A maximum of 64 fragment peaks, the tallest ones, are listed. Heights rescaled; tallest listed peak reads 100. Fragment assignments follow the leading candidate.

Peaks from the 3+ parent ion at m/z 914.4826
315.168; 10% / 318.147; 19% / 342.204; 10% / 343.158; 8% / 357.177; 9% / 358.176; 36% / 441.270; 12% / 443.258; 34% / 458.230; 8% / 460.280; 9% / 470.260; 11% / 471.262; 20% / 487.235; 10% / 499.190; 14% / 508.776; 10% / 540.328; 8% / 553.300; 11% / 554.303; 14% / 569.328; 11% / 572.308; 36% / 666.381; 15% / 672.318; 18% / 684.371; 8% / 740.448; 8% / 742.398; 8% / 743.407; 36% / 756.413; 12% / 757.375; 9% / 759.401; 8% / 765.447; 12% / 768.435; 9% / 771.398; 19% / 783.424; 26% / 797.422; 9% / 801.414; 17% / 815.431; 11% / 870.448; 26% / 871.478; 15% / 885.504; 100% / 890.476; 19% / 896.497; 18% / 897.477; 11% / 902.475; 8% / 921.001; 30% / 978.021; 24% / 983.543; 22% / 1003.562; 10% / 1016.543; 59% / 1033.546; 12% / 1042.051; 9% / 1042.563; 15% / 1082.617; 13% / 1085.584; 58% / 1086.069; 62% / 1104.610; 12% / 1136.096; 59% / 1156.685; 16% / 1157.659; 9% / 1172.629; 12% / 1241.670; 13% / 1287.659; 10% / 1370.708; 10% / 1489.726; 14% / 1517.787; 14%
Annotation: 460.280 y4, 885.504 y8, 443.258 y8 2+, 1016.543 y9 +M, 508.776 y9 2+, 1172.629 y11 +GV, 1287.659 y12 +D, 1489.726 y14 +SD, 343.158 b4, 672.318 b7 +TDI, 771.398 b8 +V, 870.448 b9 +V, 983.543 b10 +L, 1082.617 b11 +V, 315.168 a4
Peptide call: GADVTDIVVLVVASDDGVMPQTVEAIK
Probability: 0.90
Modified residues: none
Error: +2.0 ppm
Bond coverage: 12 of 26
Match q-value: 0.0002
Source protein: Translation initiation factor IF-2 (infB, Q1DAM6)
Measured neutral mass: 2740.426 Da
Order not fixed by the main ion series: G1-V4, T5-I7, V12-A13, S14-D15, G17-V18, P20-V23, E24-K27

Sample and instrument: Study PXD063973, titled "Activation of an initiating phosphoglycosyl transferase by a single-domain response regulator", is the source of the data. Organism: Myxococcus xanthus DK 1622. Conditions of this sample: strain: DK1622 background; material: cells. Digestion: trypsin. The instrument was Orbitrap Exploris 480, and the fragmentation method was HCD.